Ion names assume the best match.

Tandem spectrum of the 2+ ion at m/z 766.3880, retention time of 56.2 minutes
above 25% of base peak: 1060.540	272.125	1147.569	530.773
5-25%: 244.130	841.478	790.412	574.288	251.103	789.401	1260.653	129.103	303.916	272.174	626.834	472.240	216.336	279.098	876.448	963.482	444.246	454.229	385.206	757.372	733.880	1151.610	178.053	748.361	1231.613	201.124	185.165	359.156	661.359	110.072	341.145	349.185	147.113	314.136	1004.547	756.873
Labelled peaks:
| m/z | ion |
|---|---|
| 349.185 | y3+ +SSR |
| 661.359 | y6+ +AQL |
| 876.448 | y8+ +SQ |
| 963.482 | y9+ +S |
| 1060.540 | y10+ +P |
| 530.773 | y10++ |
| 1147.569 | y11+ +S |
| 574.288 | y11++ |
| 1260.653 | y12+ +L |
| 272.125 | b3+ +DGV |
| 385.206 | b4+ +L |
| 472.240 | b5+ +S |
| 454.229 | b5-H2O+ |
| 244.130 | a3+ |
| 444.246 | a5+ |
| 757.372 | precursor-H2O++ |
| 201.124 | internal-LS |
| 359.156 | internal-SPSS |
Rank 1: DGVLSPSSQAQLSSR
Estimated probability: 99%
Calculated mass: 1530.7638 Da; Mass error: -1.5 ppm; Backbone bonds with an ion: 7 of 14; From protein: Ubiquitin-conjugating enzyme E2 variant 3 (Uevld, Q3U1V6); Organism: Mus musculus; Residues whose order the peaks leave open: D1-V3, S8-Q9, A10-L12, S13-R15

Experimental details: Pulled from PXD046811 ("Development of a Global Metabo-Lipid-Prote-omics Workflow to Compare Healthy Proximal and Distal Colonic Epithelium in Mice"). The sample was obtained from Mus musculus. Experimental condition: genotype: wild type; health: healthy. Proteolysis: trypsin. Instrument used: Q Exactive HF-X. Fragmentation used: HCD.